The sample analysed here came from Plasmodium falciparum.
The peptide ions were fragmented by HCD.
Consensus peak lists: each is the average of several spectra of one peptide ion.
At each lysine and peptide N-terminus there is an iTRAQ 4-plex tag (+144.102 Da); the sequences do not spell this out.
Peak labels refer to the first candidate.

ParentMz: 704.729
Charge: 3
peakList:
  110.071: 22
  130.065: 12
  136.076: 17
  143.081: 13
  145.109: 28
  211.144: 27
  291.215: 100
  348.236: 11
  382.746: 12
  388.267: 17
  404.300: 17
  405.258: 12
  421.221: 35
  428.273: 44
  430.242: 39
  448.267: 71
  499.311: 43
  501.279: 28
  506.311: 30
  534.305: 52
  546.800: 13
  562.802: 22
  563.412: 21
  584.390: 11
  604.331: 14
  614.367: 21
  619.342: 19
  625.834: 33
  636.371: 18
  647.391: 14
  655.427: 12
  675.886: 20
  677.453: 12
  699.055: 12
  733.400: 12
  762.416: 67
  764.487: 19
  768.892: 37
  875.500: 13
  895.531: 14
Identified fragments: 145.109 -> cleaved tag; 291.215 -> y1; 382.746 -> y4++; 421.221 -> b2; 448.267 -> y5++; 506.311 -> a3; 534.305 -> b3; 562.802 -> y7++; 563.412 -> y2; 619.342 -> y8++; 647.391 -> b4; 675.886 -> y9++; 677.453 -> y3; 699.055 -> precursor-NH3+++; 733.400 -> y10++; 762.416 -> b5; 764.487 -> y4; 875.500 -> b6; 895.531 -> y5
Interpretation: EFLIDILNDMSNKK (99%)
Molecular formula: C86[13C]9H158N21[15N]3O27S; Theoretical neutral mass: 2111.1662 Da; Backbone bonds with an ion: 11 of 13; Order not shown by the fragments: E1-F2, N8-D9